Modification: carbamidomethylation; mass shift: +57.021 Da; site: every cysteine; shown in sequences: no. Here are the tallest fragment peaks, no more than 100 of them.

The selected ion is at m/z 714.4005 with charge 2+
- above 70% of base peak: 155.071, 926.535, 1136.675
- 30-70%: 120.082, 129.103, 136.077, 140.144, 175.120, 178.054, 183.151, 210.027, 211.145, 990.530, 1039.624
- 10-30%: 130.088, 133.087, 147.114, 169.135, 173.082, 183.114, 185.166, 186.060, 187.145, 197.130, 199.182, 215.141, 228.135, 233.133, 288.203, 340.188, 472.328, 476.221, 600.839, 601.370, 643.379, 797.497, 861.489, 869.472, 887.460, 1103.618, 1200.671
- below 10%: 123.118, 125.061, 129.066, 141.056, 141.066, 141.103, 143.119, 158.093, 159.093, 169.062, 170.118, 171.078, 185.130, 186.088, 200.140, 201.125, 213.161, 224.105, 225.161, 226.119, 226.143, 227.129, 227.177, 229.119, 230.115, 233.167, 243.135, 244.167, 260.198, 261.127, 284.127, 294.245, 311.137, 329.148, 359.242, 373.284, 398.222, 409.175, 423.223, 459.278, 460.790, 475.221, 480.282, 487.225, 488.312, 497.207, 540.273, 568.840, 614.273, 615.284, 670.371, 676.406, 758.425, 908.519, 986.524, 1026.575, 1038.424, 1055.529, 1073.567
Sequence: GAVPLEM[Oxidation]LEIALR (confidence 99%)
Chemical formula: C63H110N16O19S
Theoretical neutral mass: 1426.7854 Da
Error: +0.7 ppm
Intensity explained: 31%
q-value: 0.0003
Protein match: Dual specificity protein kinase TTK (TTK, P33981)
Taxon: Homo sapiens
Observed mass: 1426.786 Da
Fragment assignments: 129.07 b_2; 158.09 y_1-NH3; 175.12 y_1; 200.14 a_3; 228.14 b_3; 288.20 y_2; 359.24 y_3; 472.33 y_4; 568.84 y_10-CH4SO²⁺; 600.84 y_10²⁺; 601.37 y_5; 797.50 y_7-CH4SO; 861.49 y_7; 926.54 y_8-CH4SO; 990.53 y_8; 1039.62 y_9-CH4SO; 1103.62 y_9; 1136.68 y_10-CH4SO; 1200.67 y_10

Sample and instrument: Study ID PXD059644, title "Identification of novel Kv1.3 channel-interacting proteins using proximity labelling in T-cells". The sample is from Homo sapiens. Sample conditions: strain: Jurkat clone E6-1; material: cells; medium: RPMI-1640 with 10% FBS. The sample was digested using trypsin. Run on Q Exactive. Charge deconvolution was applied to those fragments whose charge was readable.